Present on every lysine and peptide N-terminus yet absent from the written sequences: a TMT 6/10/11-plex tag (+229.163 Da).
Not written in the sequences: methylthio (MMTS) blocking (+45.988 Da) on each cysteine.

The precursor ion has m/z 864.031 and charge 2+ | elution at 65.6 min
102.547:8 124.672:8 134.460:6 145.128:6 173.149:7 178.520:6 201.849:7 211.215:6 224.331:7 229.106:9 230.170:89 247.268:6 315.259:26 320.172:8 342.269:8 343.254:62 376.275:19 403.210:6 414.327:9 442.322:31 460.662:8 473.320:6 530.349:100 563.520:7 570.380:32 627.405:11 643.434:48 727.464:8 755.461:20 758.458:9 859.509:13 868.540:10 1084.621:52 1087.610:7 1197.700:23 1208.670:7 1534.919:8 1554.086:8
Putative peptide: LVQGQLTDIPGK
Certainty: confident
PTMs: only the fixed ones | Intensity explained: 79% | Source protein: Lysophospholipid acyltransferase 5 (LPCAT3, G1T7G3) | Location: 211-222 | Residues the ladder does not order: P10-G11
Identified fragments:
376.28 → y1
530.35 → y3
643.43 → y4
758.46 → y5
859.51 → y6
343.25 → b1
442.32 → b2
570.38 → b3
627.41 → b4
755.46 → b5
868.54 → b6
1084.62 → b8
1197.70 → b9
315.26 → a1
414.33 → a2
727.46 → a5
230.17 → whole tag

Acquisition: Sample source (organism): Oryctolagus cuniculus. Recorded for this sample: strain: New Zealand White; material: left ventricular myocardium; tmt channels: daunorubicin-treated and saline control, 3 animals each. Digestion enzyme: trypsin. Measured on Q Exactive (HCD).